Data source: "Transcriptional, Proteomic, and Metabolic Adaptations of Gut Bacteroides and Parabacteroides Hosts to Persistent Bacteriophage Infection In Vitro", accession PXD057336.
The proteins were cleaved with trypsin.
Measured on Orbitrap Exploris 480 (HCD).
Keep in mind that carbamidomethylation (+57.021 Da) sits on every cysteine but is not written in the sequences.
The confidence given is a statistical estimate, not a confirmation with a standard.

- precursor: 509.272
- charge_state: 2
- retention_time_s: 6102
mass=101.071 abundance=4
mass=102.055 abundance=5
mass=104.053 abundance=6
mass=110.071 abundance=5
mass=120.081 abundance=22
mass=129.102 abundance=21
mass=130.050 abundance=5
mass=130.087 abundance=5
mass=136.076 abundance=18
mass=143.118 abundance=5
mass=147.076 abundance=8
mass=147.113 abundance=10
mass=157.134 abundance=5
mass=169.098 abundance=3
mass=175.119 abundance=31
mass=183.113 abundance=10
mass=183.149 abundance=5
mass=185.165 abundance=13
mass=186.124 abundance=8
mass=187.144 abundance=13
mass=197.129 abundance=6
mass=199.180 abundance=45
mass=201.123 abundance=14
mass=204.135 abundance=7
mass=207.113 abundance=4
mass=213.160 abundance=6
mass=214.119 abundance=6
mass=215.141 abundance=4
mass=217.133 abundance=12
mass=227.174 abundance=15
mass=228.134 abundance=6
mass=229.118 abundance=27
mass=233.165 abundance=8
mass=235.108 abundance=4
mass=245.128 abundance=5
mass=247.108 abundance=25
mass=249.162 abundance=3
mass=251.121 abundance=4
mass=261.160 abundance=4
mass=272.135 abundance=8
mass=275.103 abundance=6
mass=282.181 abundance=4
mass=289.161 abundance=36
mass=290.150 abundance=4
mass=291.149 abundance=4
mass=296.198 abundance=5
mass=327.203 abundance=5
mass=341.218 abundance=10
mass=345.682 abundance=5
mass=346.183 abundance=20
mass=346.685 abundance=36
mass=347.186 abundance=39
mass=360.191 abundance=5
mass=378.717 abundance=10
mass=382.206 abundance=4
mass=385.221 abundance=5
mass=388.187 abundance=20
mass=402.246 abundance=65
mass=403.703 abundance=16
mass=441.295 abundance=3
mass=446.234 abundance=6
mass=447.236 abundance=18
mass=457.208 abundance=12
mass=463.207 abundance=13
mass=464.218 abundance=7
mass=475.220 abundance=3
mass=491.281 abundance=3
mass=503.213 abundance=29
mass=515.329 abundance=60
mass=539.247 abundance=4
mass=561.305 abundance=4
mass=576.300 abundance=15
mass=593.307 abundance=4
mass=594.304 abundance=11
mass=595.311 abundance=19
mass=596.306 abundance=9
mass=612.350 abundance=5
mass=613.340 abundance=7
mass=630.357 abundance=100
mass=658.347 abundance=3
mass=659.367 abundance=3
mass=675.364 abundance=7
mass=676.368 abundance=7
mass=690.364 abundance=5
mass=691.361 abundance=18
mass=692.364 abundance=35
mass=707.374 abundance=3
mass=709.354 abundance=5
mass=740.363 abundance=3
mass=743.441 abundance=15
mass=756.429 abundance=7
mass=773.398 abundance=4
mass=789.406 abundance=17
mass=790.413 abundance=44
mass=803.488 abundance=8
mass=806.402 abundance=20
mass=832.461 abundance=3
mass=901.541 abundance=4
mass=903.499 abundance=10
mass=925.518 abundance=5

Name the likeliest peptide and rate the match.
(pyro)-QYLDLLNR
Confidence in the match: confident
Alternatives: nothing close

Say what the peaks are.
175.119	y1
289.161	y2
402.246	y3
515.329	y4
630.357	y5
743.441	y6
275.103	b2
388.187	b3
503.213	b4
272.135	y2-NH3
385.221	y3-NH3
612.350	y5-H2O
247.108	a2
360.191	a3
475.220	a4
101.071	imm Q
136.076	imm Y
Looks chimeric with: IINVLGSDGK [z=2] - y1 147.113, y2 204.135, b2 227.174, b3 341.218, y6 576.300, y7 675.364, y8 789.406